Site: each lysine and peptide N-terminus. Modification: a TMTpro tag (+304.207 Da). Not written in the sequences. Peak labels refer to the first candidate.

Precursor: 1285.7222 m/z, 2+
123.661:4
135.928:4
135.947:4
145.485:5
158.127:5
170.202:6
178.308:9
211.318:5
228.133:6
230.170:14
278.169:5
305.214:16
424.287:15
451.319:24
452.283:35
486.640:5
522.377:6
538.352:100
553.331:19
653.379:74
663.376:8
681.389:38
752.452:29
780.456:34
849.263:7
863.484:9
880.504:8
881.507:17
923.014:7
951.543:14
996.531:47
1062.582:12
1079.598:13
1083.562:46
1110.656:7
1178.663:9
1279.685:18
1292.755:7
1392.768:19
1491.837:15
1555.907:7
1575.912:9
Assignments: 228.133 [int. QV], 305.214 [cleaved tag], 424.287 [a1], 451.319 [y1], 452.283 [b1], 538.352 [y2], 553.331 [b2], 653.379 [y3], 663.376 [b3-H2O], 681.389 [b3], 752.452 [y4], 780.456 [b4], 880.504 [y5], 881.507 [b5], 951.543 [y6], 996.531 [b6], 1062.582 [y7-NH3], 1079.598 [y7], 1083.562 [b7], 1178.663 [y8], 1279.685 [b9], 1392.768 [b10], 1491.837 [b11]
Putative peptide: FTQVTDSPVLVQAQVN(+0.98)SK
Estimated confidence: 0.99
Could also be: none
Modifications: deamidation on N16 | Chemical formula: C102[13C]14H190N24[15N]4O36 | Monoisotopic mass: 2569.4249 Da | Error: +1.9 ppm | Explained intensity: 83% | Cleavages seen: 16 of 17 | Protein: Nebulin (Neb, A0A571BF58) | Protein's organism: Mus musculus

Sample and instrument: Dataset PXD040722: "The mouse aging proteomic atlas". Sample species: Mus musculus. Recorded for this sample: strain: C57BL/6J; genotype: wild type; mixed in run: ages 6, 15, 24 and 30 months. The sample was digested using trypsin. The instrument in this experiment was Orbitrap Fusion Lumos.